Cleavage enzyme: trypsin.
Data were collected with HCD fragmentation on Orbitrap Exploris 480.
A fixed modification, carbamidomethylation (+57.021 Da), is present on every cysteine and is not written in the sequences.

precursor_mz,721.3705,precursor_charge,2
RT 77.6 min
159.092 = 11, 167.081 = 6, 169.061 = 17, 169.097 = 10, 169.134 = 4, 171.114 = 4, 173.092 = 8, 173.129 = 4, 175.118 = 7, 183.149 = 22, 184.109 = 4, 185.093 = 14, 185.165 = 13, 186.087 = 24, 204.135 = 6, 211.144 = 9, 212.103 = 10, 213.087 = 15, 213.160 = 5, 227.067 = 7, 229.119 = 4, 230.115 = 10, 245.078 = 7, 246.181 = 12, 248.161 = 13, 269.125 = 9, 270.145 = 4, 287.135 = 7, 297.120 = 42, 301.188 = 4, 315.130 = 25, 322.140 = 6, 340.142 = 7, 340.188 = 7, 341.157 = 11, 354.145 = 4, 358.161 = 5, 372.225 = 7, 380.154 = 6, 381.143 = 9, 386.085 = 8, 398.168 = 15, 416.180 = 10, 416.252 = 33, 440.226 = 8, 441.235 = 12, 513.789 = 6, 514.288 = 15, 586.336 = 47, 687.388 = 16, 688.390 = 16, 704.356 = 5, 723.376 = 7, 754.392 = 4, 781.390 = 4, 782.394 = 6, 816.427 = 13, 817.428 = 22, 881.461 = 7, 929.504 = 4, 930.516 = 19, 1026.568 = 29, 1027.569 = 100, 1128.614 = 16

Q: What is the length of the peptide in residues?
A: The peptide is 13 residues long.

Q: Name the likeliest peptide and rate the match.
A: EGQTPIETPGWVK (99%)

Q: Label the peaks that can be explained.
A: 159.092 = imm. W | 169.061 = b2-H2O | 246.181 = y2 | 287.135 = a3 | 297.120 = b3-H2O | 315.130 = b3 | 340.188 = int PIE | 398.168 = b4-H2O | 416.180 = b4 | 441.235 = int TPIE | 513.789 = y9++ | 586.336 = y5 | 687.388 = y6 | 816.427 = y7 | 929.504 = y8 | 1026.568 = y9

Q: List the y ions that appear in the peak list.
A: y2, y5, y6, y7, y8 and y9.

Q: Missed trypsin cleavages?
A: No missed cleavages.